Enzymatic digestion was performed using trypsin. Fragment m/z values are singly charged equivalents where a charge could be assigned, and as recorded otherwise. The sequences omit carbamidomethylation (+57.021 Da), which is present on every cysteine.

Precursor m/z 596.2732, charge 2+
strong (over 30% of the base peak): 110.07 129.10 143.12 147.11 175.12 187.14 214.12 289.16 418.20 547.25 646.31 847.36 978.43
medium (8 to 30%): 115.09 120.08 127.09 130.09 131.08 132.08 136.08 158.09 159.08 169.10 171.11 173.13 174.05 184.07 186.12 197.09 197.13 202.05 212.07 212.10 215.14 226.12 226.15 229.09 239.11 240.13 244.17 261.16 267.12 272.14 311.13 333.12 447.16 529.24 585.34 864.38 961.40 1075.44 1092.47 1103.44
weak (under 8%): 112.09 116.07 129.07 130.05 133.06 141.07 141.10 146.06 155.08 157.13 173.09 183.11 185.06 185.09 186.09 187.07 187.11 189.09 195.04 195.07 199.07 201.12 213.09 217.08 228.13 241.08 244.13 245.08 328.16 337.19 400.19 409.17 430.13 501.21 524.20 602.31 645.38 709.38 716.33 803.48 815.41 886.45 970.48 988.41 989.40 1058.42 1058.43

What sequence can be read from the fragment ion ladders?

Precursor: m/z 596.2732; charge: 2+; neutral mass: 1190.532 Da.

y ladder (C-terminus first), start = water + proton (19.018):
y1 175.12: +156.10 = R
y2 289.16: +114.04 = N
y3 418.20: +129.04 = E
y4 547.25: +129.05 = E
y5 646.31: +99.06 = V
y? 864.38: +218.07 = perhaps A + M(+15.99), or M + S (order unknown)
y? 978.43: +114.05 = N
y? 1092.47: +114.04 = N
MH+ minus the last y ion: 99.07 = V

With a proton (1.007) as the starting point, the b ladder from the N-terminus reads:
b2 214.12: +213.11 = perhaps G + R, or N + V (order unknown)
b3 328.16: +114.04 = N

So far the sequence reads VNN[218.07 Da]VEENR, with masses in place of the unread parts.

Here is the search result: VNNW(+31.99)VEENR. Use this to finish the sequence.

Gap 218.07 -> W(+31.99) (218.069)
Calculated mass 1190.532 Da; observed 1190.532 Da.

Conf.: probable, 90%
Peak annotations: imm R-NH3 = 112.09 | y(1)-NH3 = 158.09 | y(1) = 175.12 | a(2) = 186.12 | b(2)-NH3 = 197.09 | b(2) = 214.12 | y(2)-NH3 = 272.14 | y(2) = 289.16 | b(3)-NH3 = 311.13 | b(3) = 328.16 | y(3)-H2O = 400.19 | y(3) = 418.20 | int NNW(+31.99) = 447.16 | y(4)-H2O = 529.24 | y(4) = 547.25 | y(5) = 646.31 | y(6)-NH3 = 847.36 | y(6) = 864.38 | y(7)-NH3 = 961.40 | y(7) = 978.43 | y(8)-NH3 = 1075.44 | y(8) = 1092.47